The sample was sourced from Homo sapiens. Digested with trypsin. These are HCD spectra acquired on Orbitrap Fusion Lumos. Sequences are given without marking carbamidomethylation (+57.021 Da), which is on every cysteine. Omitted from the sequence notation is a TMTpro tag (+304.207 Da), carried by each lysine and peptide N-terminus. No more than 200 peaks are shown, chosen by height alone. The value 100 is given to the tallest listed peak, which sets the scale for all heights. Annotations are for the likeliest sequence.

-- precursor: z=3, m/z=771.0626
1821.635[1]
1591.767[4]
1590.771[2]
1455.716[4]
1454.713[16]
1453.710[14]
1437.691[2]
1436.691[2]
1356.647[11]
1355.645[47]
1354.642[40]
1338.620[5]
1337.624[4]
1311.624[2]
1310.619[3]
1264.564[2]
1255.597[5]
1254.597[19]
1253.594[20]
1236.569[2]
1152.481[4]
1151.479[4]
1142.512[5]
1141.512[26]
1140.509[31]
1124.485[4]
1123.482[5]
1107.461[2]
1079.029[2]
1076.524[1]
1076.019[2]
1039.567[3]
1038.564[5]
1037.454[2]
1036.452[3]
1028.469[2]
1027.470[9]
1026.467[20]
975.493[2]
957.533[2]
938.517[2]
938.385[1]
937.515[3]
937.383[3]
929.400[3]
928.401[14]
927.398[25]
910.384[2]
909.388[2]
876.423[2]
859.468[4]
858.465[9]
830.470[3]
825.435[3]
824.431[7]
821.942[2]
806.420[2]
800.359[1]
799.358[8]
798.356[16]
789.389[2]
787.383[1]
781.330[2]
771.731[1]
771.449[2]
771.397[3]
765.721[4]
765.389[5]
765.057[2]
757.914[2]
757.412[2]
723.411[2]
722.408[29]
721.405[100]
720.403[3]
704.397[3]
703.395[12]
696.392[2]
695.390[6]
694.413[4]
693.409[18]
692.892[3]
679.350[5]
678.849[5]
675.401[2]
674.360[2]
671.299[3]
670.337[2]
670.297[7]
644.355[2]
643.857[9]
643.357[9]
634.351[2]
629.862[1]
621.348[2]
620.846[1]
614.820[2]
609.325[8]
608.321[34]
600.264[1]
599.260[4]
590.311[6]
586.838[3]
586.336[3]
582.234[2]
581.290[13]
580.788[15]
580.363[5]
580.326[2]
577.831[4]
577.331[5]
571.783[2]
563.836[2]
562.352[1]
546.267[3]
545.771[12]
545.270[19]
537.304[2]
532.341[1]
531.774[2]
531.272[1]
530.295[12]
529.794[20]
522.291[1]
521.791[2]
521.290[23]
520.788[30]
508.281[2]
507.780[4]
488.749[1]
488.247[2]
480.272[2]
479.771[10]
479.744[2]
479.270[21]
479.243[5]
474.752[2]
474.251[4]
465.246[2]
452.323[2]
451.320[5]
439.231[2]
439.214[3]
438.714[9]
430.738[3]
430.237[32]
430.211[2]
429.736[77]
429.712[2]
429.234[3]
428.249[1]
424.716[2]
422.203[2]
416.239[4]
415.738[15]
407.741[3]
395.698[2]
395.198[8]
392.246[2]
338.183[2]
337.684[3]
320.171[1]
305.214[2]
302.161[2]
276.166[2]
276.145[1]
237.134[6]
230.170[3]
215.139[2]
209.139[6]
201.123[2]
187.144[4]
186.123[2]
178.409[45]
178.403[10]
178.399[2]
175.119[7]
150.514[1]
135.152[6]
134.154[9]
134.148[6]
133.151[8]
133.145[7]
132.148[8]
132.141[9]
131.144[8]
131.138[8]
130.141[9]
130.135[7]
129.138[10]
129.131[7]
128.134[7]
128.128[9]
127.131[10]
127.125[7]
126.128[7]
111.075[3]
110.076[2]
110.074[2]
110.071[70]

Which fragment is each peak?
721.41 -> b4, 429.74 -> b5^2, 110.07 -> imm(H), 1355.65 -> y11+i, 1354.64 -> y11, 608.32 -> b3, 430.24 -> b5^2+i, 1140.51 -> y9, 520.79 -> b7-18^2, 722.41 -> b4+i, 1141.51 -> y9+i, 927.40 -> y7, 521.29 -> b7-18^2+i, 479.27 -> b6^2, 1253.59 -> y10, 1026.47 -> y8, 529.79 -> b7^2, 1254.60 -> y10+i, 693.41 -> a4, 1454.71 -> y12+i, 798.36 -> y6, 928.40 -> y7+i, 1453.71 -> y12, 530.30 -> b7^2+i, 703.40 -> b4-18, 1356.65 -> y11+2i, 479.77 -> b6^2+i, 129.14 -> tag reporter, 127.13 -> tag reporter, 858.47 -> b5, 643.36 -> b9^2, 132.14 -> tag reporter, 1027.47 -> y8+i, 643.86 -> b9^2+i, 128.13 -> tag reporter, 130.14 -> tag reporter, 134.15 -> tag reporter, 609.33 -> b3+i, 131.14 -> tag reporter, 133.15 -> tag reporter, 799.36 -> y6+i, 131.14 -> tag reporter, 132.15 -> tag reporter, 127.13 -> tag reporter, 133.15 -> tag reporter, 128.13 -> tag reporter, 175.12 -> y1, 129.13 -> tag reporter, 670.30 -> y5, 130.14 -> tag reporter, 126.13 -> tag reporter, 134.15 -> tag reporter, 135.15 -> tag reporter, 590.31 -> b3-18, 237.13 -> internal-HV, 209.14 -> internal-HV-28, 577.33 -> b8-18^2, 1255.60 -> y10+2i, 765.39 -> parent-17^3, 1338.62 -> y11-17+i, 1142.51 -> y9+2i, 1123.48 -> y9-17, 859.47 -> b5+i, 1337.62 -> y11-17, 694.41 -> a4+i, 765.72 -> parent-17^3+i, 1124.49 -> y9-17+i, 577.83 -> b8-18^2+i, 1455.72 -> y12+2i, 599.26 -> y4, 187.14 -> internal-TL-28, 704.40 -> b4-18+i, 111.08 -> imm(H)+i, 430.74 -> b5^2+2i, 586.84 -> b8^2+i, 586.34 -> b8^2, 671.30 -> y5+i, 929.40 -> y7+2i, 830.47 -> a5, 692.89 -> b10^2, 305.21 -> whole tag, 909.39 -> y7-18, 910.38 -> y7-18+i, 276.17 -> y2, 757.91 -> b11^2+i, 338.18 -> internal-SIH, 580.33 -> a3, 765.06 -> parent-18^3, 1436.69 -> y12-17, 957.53 -> b6, 723.41 -> b4+2i, 644.36 -> b9^2+2i, 1590.77 -> y13, 1236.57 -> y10-17, 781.33 -> y6-17, 521.79 -> b7-18^2+2i, 422.20 -> y3-17, 392.25 -> b1, 439.23 -> y3, 1437.69 -> y12-17+i, 1028.47 -> y8+2i, 757.41 -> b11^2, 634.35 -> b9-18^2, 480.27 -> b6^2+2i, 215.14 -> internal-TL, 582.23 -> y4-17, 201.12 -> internal-SI, 600.26 -> y4+i, 522.29 -> b7-18^2+3i, 320.17 -> internal-SIH-18, 800.36 -> y6+2i, 428.25 -> internal-VTLN

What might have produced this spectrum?
SESIHVTLNVEQACYTR
How sure: 0.99

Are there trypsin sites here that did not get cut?
The peptide contains none.

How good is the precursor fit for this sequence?
From the calculated m/z, 771.0606, an error of +2.6 ppm follows.

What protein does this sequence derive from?
Unconventional myosin-Ie (MYO1E, Q12965), residues 336 to 352.

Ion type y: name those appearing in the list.
y1, y2, y3, y4, y5, y6, y7, y8, y9, y10, y11, y12 and y13.